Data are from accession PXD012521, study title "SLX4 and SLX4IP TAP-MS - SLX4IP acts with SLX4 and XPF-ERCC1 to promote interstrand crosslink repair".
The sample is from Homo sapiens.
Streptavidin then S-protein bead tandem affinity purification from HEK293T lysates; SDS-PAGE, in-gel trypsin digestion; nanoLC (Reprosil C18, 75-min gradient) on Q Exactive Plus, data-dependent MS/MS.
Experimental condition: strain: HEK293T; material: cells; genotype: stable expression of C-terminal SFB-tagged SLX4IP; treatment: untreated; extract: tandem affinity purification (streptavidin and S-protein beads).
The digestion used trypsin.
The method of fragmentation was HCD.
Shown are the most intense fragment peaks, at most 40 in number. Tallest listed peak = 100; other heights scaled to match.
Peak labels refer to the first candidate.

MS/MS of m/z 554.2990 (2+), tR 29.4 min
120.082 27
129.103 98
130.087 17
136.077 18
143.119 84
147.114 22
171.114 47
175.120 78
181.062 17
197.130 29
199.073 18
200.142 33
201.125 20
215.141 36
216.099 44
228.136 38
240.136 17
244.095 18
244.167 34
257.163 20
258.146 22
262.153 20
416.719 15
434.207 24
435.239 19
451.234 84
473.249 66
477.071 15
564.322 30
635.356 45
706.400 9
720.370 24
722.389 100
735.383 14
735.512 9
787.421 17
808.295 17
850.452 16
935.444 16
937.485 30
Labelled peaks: y1 at 175.120; y3 at 451.234; y4 at 564.322; y5 at 635.356; y6 at 722.389; y7 at 850.452; y8 at 937.485; b2 at 171.114; b3 at 258.146; y3-17 at 434.207; y7-18^2 at 416.719; b3-18 at 240.136; a2 at 143.119; int(LS) at 201.125; int(SQ) at 216.099; Imm-Y at 136.077
Assignment: GLSQSALP(ox)YR - 75%; else anything else - 25%